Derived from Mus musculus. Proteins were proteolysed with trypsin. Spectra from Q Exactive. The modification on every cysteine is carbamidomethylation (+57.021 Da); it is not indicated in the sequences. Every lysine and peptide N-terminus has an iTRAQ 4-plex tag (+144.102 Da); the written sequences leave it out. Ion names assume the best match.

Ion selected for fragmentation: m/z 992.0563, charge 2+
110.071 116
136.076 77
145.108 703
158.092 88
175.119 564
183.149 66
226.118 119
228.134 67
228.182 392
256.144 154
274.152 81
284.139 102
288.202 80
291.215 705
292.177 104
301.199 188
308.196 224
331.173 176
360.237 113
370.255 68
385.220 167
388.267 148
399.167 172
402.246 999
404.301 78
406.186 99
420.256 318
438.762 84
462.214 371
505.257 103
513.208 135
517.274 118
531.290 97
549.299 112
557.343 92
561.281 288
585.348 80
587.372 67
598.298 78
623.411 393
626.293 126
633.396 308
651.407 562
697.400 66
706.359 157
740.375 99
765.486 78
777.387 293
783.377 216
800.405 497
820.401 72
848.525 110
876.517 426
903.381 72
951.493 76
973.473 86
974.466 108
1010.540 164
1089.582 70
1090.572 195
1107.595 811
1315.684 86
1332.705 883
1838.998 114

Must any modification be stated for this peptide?
None.

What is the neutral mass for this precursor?
1982.098 Da, where the mass equals 2 times (m/z − 1.00728).

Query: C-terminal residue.
The residue is arginine (R).

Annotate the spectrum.
175.12 y1, 288.20 y2, 402.25 y3, 517.27 y4, 800.41 y6, 1010.54 y8, 1107.60 y9, 1332.71 y11, 292.18 b1, 651.41 b3, 876.52 b5, 158.09 y1-NH3, 385.22 y3-NH3, 783.38 y6-NH3, 1089.58 y9-H2O, 1090.57 y9-NH3, 1315.68 y11-NH3, 633.40 b3-H2O, 623.41 a3, 848.53 a5, 226.12 PQ internal, 228.13 NL internal, 256.14 PW-CO internal, 284.14 PW internal, 308.20 PPI internal, 360.24 SK internal, 370.26 KP internal, 399.17 PWD internal, 513.21 PWDN internal, 585.35 SKPQ internal, 626.29 PWDNL internal, 706.36 PPIPWD internal, 145.11 tag ion

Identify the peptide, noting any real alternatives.
1. FSKPQPPIPWDNLR (prob. 0.99)

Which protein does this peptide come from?
Carboxylesterase 5A (Ces5a, Q6AW46), residues 72 to 85.

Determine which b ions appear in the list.
b1, b3 and b5.

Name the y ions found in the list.
y1, y2, y3, y4, y6, y8, y9 and y11.

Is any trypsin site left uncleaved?
No.